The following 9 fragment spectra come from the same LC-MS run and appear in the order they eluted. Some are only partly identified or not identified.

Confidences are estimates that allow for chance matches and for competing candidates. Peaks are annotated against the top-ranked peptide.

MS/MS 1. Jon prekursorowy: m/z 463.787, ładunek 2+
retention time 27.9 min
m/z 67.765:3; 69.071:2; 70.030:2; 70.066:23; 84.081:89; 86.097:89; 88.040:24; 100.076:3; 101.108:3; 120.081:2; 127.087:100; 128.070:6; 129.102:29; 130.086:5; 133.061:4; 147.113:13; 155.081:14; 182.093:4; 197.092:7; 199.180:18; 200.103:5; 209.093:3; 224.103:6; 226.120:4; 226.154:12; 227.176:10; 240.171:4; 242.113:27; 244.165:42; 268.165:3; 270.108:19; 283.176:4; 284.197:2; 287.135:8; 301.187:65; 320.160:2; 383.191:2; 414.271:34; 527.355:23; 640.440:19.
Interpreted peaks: 70.07 P immonium, 84.08 K-NH3 immonium, 86.10 L/I immonium, 88.04 a1, 101.11 K immonium, 127.09 GP-CO internal, 129.10 y1-H2O, 130.09 y1-NH3, 147.11 y1, 155.08 GP internal, 199.18 II-CO internal, 226.15 y2-H2O, 227.18 II internal, 244.17 y2, 268.17 LGP internal, 270.11 b2-NH3, 283.18 y3-H2O, 284.20 ILG internal, 287.14 b2, 301.19 y3, 383.19 b3-NH3, 414.27 y4, 527.36 y5, 640.44 y6
ID: DK[Carbamyl]IILGPK
Confidence: likely, 70%
Also possible: [Carbamyl]-DKIILGPK [long shot, 20%]
The peaks do not settle the modification site.
Neutral mass: 925.559 Da

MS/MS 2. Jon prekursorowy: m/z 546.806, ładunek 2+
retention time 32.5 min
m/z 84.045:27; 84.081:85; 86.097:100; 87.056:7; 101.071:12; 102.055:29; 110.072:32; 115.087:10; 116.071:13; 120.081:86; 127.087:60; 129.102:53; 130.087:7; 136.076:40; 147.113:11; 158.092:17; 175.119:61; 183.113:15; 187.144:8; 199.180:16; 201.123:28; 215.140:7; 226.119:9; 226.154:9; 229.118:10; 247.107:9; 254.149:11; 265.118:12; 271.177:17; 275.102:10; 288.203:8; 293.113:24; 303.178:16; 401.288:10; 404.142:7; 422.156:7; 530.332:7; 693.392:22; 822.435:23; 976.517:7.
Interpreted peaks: 84.05 E-H2O immonium, 86.10 L/I immonium, 102.06 E immonium, 136.08 Y immonium, 158.09 y1-NH3, 175.12 y1, 254.15 b2-NH3, 271.18 b2, 288.20 y2, 401.29 y3, 404.14 EYE-H2O internal, 422.16 EYE internal, 530.33 y4, 693.39 y5, 822.44 y6, 976.52 y7-NH3
ID: VK[Carbamyl]EYELLR
Confidence: likely, 70%
Also possible: [Carbamyl]-VKEYELLR [long shot, 20%]
The peaks do not settle the modification site.
Neutral mass: 1091.597 Da

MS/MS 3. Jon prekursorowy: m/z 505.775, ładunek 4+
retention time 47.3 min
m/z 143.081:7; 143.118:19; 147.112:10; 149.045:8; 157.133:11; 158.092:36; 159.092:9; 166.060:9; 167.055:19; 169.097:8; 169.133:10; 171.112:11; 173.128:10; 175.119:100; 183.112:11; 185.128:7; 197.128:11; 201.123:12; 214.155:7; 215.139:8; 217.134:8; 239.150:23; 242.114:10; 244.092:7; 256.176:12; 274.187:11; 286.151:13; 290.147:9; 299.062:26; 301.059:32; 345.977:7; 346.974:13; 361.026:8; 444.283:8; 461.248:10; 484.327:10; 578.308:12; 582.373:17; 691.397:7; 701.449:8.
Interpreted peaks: no assignments
ID: no reliable match
Neutral mass: 2019.071 Da

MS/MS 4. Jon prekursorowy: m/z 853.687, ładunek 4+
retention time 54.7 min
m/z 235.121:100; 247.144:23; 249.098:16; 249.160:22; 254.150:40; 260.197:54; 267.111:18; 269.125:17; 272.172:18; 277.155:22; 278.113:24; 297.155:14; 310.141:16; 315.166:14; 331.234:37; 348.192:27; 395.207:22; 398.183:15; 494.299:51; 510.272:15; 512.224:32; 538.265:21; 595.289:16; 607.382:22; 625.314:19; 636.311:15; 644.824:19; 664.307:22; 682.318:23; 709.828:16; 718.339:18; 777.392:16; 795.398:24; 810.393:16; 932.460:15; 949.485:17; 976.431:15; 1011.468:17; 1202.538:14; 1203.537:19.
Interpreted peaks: 235.12 PH internal, 247.14 FV internal, 249.10 EH-H2O internal, 249.16 IY-CO internal, 254.15 b3-H2O, 260.20 y2, 267.11 EH internal, 277.16 IY internal, 278.11 YN internal, 297.16 NSI-H2O internal, 315.17 NSI internal, 331.23 y3, 348.19 IYA internal, 395.21 HGSL internal, 398.18 PHY internal, 494.30 y4, 512.22 PHYN internal, 538.27 b5, 595.29 b6, 607.38 y5, 625.31 PHYNL internal, 636.31 b12-NH3++, 644.82 b12++, 664.31 b7-H2O, 682.32 b7, 709.83 b13-NH3++, 718.34 b13++, 777.39 b8-H2O, 795.40 b8, 932.46 b9
ID: LSAEHGSLHK[Carbamyl]NAM[Oxidation]FVPHYNLNANSIIYALK
Confidence: long shot, 35%
Also possible: something else [likely, 65%]
Neutral mass: 3410.719 Da

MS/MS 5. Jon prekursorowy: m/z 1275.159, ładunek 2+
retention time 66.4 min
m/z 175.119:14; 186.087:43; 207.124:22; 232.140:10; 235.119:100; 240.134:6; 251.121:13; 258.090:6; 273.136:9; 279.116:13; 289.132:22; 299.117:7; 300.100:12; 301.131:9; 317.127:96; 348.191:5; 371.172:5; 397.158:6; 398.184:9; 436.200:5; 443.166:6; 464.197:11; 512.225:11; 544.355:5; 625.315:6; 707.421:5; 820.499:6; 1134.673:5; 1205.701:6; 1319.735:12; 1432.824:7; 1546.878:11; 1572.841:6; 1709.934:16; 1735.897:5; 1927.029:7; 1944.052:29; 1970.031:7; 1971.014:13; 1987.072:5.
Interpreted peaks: no assignments
ID: none found
Neutral mass: 2548.303 Da

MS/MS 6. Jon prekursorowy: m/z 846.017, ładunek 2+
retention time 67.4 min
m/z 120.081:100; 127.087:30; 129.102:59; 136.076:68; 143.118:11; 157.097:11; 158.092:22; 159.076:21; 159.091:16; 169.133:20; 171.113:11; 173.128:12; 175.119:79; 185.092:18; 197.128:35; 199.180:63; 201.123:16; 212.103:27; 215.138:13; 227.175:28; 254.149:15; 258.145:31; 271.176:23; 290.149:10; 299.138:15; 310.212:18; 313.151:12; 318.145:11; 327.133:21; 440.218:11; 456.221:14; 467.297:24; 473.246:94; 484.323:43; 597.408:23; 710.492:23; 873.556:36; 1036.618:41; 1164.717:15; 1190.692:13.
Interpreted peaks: 129.10 GV-CO internal, 136.08 Y immonium, 157.10 GV internal, 158.09 y1-NH3, 159.08 TG internal, 169.13 PV-CO internal, 175.12 y1, 197.13 PV internal, 199.18 a2, 215.14 IT internal, 227.18 b2, 258.15 TGV internal, 271.18 y2-NH3, 299.14 YY-CO internal, 310.21 b3-H2O, 327.13 YY internal, 440.22 YYI internal, 467.30 y4-NH3, 484.32 y4, 597.41 y5, 710.49 y6, 873.56 y7, 1036.62 y8, 1190.69 b10-NH3
ID: LITGVK[Carbamyl]YYILPVIR
Confidence: likely, 75%
Also possible: [Carbamyl]-LITGVKYYILPVIR [long shot, 5%]; something else [long shot, 20%]
The peaks do not settle the modification site.
Neutral mass: 1690.019 Da

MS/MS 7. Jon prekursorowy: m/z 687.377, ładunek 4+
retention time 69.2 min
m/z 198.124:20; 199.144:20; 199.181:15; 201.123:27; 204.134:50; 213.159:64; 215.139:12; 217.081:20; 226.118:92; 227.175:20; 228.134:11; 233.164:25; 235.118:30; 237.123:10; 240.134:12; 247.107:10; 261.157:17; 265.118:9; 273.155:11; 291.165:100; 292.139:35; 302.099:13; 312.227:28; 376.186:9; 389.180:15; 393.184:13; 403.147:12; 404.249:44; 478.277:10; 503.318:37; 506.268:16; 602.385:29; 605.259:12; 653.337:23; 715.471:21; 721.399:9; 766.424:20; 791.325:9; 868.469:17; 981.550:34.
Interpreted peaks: 204.13 y2, 273.16 b2, 291.17 y3, 302.10 DAD internal, 312.23 LVV internal, 376.19 DFI internal, 389.18 PQY internal, 403.15 TDAD internal, 404.25 y4, 503.32 y5, 602.39 y6, 605.26 PQYTD internal, 715.47 y7, 721.40 b6, 868.47 b7, 981.55 b8
ID: SK[Carbamidomethyl]PHTLFLPQYTDADFILVVLSGK
Confidence: long shot, 15%
Also possible: SKPH[Carbamidomethyl]TLFLPQYTDADFILVVLSGK [long shot, 10%]; [Carbamidomethyl]-SKPHTLFLPQYTDADFILVVLSGK [long shot, 5%]; [Carbamidomethyl]-SKPHTIFLPQYTDADFILVVLSGK [long shot, 5%]; something else [likely, 65%]
Neutral mass: 2745.479 Da

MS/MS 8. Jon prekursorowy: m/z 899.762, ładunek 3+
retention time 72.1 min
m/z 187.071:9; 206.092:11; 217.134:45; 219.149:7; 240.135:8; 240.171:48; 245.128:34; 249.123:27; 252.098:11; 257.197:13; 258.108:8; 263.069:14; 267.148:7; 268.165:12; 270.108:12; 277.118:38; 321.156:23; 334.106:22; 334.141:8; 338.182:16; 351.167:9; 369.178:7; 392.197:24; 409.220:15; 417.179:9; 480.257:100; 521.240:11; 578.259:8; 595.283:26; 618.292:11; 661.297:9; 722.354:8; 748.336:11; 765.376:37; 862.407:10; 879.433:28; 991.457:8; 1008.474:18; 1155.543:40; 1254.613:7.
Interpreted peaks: 187.07 AD internal, 217.13 FP-CO internal, 245.13 FP internal, 249.12 FE-CO internal, 257.20 a2, 258.11 DAA internal, 263.07 DM[Oxidation] internal, 268.17 b2-NH3, 277.12 FE internal, 321.16 y2-NH3, 334.11 ADM[Oxidation] internal, 334.14 FEG internal, 338.18 y2, 392.20 y3-NH3, 409.22 y3, 480.26 y4, 521.24 PFFE internal, 578.26 y5-NH3, 595.28 y5, 618.29 b5, 748.34 b6-NH3, 862.41 b7, 879.43 y8, 1008.47 y9, 1155.54 y10, 1254.61 y11
ID: K[Carbamyl]IADM[Oxidation]FPFFEGTVFENGIDAAYR
Confidence: toss-up, 55%
Also possible: [Carbamyl]-KIADM[Oxidation]FPFFEGTVFENGIDAAYR [long shot, 35%]; something else [long shot, 10%]
The peaks do not settle the modification site.
Neutral mass: 2696.264 Da

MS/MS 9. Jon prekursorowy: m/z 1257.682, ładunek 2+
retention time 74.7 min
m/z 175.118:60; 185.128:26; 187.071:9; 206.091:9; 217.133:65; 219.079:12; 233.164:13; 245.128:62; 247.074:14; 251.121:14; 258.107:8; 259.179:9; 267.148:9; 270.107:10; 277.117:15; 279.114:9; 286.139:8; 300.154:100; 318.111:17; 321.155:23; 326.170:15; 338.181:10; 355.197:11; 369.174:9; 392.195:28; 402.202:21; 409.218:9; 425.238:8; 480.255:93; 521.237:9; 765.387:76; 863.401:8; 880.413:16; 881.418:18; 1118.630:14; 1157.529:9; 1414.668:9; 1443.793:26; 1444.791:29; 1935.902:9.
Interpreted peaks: 175.12 y1, 185.13 b2, 1118.63 y10, 1443.79 y13, 1444.79 y13 M+1
ID: LAGTSSVIN[Deamidated]NLPLDVVAATFNLQR
Confidence: long shot, 25%
Also possible: LAGTSSVINN[Deamidated]LPLDVVAATFNLQR [long shot, 20%]; something else [toss-up, 55%]
The peaks do not settle the modification site.
Neutral mass: 2513.349 Da

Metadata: The proteins underwent trypsin digestion. Tandem mass spectra were obtained by HCD.